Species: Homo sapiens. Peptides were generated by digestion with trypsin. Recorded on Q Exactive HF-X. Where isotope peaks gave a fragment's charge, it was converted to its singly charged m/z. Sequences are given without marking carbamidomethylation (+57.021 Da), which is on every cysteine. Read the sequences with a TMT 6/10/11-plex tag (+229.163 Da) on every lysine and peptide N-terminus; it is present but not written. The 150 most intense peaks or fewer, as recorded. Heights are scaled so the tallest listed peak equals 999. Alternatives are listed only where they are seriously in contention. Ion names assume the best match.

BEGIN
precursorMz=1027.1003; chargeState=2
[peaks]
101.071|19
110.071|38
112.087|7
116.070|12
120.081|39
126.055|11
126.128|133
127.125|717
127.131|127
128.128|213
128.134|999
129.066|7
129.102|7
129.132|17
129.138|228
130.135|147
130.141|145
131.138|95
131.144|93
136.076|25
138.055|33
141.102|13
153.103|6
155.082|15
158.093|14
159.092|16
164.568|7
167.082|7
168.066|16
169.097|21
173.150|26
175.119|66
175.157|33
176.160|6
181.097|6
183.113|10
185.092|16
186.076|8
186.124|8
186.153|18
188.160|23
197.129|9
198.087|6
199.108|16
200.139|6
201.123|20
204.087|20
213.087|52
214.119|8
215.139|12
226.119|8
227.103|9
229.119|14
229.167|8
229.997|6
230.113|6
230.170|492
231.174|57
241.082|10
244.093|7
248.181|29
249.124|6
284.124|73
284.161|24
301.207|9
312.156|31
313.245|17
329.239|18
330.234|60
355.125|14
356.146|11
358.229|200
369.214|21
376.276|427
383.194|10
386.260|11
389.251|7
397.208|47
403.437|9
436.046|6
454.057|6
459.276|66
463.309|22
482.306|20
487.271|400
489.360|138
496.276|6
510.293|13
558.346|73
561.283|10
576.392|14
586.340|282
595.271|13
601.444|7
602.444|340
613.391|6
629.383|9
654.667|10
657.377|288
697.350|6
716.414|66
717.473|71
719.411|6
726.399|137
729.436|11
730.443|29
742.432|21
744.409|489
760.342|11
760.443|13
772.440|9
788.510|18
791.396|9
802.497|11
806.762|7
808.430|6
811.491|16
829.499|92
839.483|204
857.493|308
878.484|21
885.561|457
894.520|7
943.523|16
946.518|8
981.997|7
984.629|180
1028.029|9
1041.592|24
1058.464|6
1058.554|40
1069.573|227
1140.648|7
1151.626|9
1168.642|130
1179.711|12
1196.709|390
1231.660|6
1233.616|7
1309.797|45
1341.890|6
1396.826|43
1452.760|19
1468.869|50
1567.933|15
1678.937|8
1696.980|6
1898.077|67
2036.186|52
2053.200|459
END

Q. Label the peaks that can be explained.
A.
376.276	y1 +K
489.360	y2 +L
602.444	y3 +L
717.473	y4 +D
788.510	y5 +A
885.561	y6 +P
984.629	y7 +V
1196.709	y9 +PD
1309.797	y10 +L
1396.826	y11 +S
358.229	b1 +Q
487.271	b2 +E
586.340	b3 +V
657.377	b4 +A
744.409	b5 +S
857.493	b6 +L
1069.573	b8 +PD
1168.642	b9 +V
1678.937	y14-NH3
726.399	b5-H2O
839.483	b6-H2O
330.234	a1
459.276	a2
558.346	a3
629.383	a4
716.414	a5
829.499	a6
1140.648	a9
2053.200	p
141.102	int. PA-CO
169.097	int. PA
183.113	int. SL-H2O
185.092	int. PD-CO
197.129	int. VP
201.123	int. SL
213.087	int. PD
229.119	int. EV
284.124	int. PAD
312.156	int. PDV
369.214	int. ASLP
383.194	int. DVPA
397.208	int. PADL
510.293	int. PADLL
595.271	int. PDVPAD
101.071	Q immonium
230.170	whole tag
126.128	reporter ion
127.125	reporter ion
127.131	reporter ion
128.128	reporter ion
128.134	reporter ion
129.132	reporter ion
129.138	reporter ion
130.135	reporter ion
130.141	reporter ion
131.138	reporter ion
131.144	reporter ion
231.174	whole tag isotope

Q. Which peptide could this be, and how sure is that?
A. QEVASLPDVPADLLK
Confidence: 99%
Could also be: none

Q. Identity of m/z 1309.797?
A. Peak at m/z 1309.797, assigned y10: the last 10 residues (LPDVPADLLK), charge 1+.

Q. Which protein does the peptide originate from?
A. Aspartyl/asparaginyl beta-hydroxylase (ASPH, Q12797), residues 406 to 420.